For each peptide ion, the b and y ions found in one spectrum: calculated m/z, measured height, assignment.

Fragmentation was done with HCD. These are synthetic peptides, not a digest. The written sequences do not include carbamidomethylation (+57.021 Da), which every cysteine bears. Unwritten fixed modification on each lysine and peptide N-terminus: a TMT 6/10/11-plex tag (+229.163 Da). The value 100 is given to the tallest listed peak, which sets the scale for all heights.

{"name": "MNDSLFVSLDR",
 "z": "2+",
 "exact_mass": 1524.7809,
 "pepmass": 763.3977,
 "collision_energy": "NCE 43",
 "x": [175.119,290.146,361.211,403.230,475.254,490.262,590.281,677.313,736.399,790.397,849.483,936.515,937.465,1036.533,1051.542,1123.566,1165.585],
 "rel": [100,7,18,5,9,9,51,43,7,54,5,39,39,7,4,3,7],
 "label": ["y(1)","y(2)","b(1)","y(3)","b(2)","y(4)","b(3)","b(4)","y(6)","b(5)","y(7)","y(8)","b(6)","b(7)","y(9)","b(8)","y(10)"]}

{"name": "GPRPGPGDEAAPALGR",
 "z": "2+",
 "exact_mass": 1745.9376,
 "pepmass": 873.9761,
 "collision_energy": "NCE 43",
 "x": [175.119,232.140,287.192,345.224,384.244,482.264,513.314,540.346,546.785,582.304,584.352,617.823,655.389,666.349,694.420,701.867,784.431,786.920,848.494,963.521,1053.532,1092.564,1110.554,1163.601,1207.607,1234.638],
 "rel": [100,26,49,16,11,64,51,43,67,58,17,78,55,22,6,30,90,6,8,95,15,25,14,18,69,25],
 "label": ["y(1)","y(2)","b(1)","y(3)","b(2)","b(8)++","y(5)","b(3)","b(9)++","b(10)++","y(6)","b(11)++","y(7)","b(12)++","b(5)","b(13)++","y(8)","b(15)++","b(7)","b(8)","y(11)","b(9)","y(12)","b(10)","y(13)","b(11)"]}

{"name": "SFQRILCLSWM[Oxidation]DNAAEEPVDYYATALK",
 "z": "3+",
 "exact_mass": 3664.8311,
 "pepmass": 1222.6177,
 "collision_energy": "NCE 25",
 "x": [376.276,489.360,560.397,624.360,661.445,667.876,685.382,732.482,834.434,891.947,895.545,948.969,984.487,1020.006,1058.608,1084.527,1149.048,1173.635,1247.109,1304.622,1369.756,1386.154,1498.799,1627.842,1883.959],
 "rel": [27,18,13,9,18,8,23,20,5,46,26,7,23,22,51,36,100,19,12,33,62,7,14,11,7],
 "label": ["y(1)","y(2)","y(3)","b(8)++","y(4)","b(9)++","y(10)++","y(5)","b(11)++","b(12)++","y(6)","b(13)++","b(14)++","b(15)++","y(7)","b(16)++","b(17)++","y(8)","b(19)++","b(20)++","y(10)","b(21)++","y(11)","y(12)","y(15)"]}

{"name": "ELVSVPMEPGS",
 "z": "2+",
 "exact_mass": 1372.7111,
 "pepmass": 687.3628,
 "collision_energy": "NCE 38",
 "x": [106.050,163.071,260.124,359.213,472.297,571.365,617.260,658.397,757.466,854.518,985.559,1114.602],
 "rel": [1,9,100,19,30,39,3,81,47,4,9,6],
 "label": ["y(1)","y(2)","y(3)","b(1)","b(2)","b(3)","y(6)","b(4)","b(5)","b(6)","b(7)","b(8)"]}

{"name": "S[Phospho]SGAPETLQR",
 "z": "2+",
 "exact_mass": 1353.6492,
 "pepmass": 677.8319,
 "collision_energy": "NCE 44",
 "x": [175.119,303.178,372.206,397.169,416.262,484.201,517.309,541.222,612.259,646.352,743.405,814.442,838.355,871.463,958.495],
 "rel": [100,15,2,8,11,2,36,8,30,3,26,6,5,11,14],
 "label": ["y(1)","y(2)","y(6)++","b(1)","y(3)","b(2)","y(4)","b(3)","b(4)","y(5)","y(6)","y(7)","b(6)","y(8)","y(9)"]}

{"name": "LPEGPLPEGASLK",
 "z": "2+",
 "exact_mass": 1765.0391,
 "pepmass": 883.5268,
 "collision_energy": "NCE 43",
 "x": [343.254,376.276,440.307,465.777,489.360,569.350,576.392,626.371,647.429,704.450,723.424,833.493,836.508,930.546,1043.630,1062.603,1140.683,1197.704,1326.747,1423.799],
 "rel": [100,55,6,6,20,17,27,13,9,31,4,7,7,52,3,1,3,6,1,5],
 "label": ["b(1)","y(1)","b(2)","y(7)++","y(2)","b(3)","y(3)","b(4)","y(4)","y(5)","b(5)","y(6)","b(6)","y(7)","y(8)","b(8)","y(9)","y(10)","y(11)","y(12)"]}

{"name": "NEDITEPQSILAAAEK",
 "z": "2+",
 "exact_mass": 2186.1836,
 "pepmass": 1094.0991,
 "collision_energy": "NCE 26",
 "x": [344.213,376.276,473.256,505.318,576.355,588.283,647.393,701.367,718.430,802.414,831.514,931.457,1031.630,1156.568,1243.600,1256.741,1356.684,1385.784,1469.769,1486.831,1540.806,1599.916,1611.843,1682.880,1811.922],
 "rel": [7,25,12,12,18,53,16,24,15,17,23,100,8,4,3,89,11,9,7,18,12,28,10,7,9],
 "label": ["b(1)","y(1)","b(2)","y(2)","y(3)","b(3)","y(4)","b(4)","y(5)","b(5)","y(6)","b(6)","y(8)","b(8)","b(9)","y(10)","b(10)","y(11)","b(11)","y(12)","b(12)","y(13)","b(13)","b(14)","b(15)"]}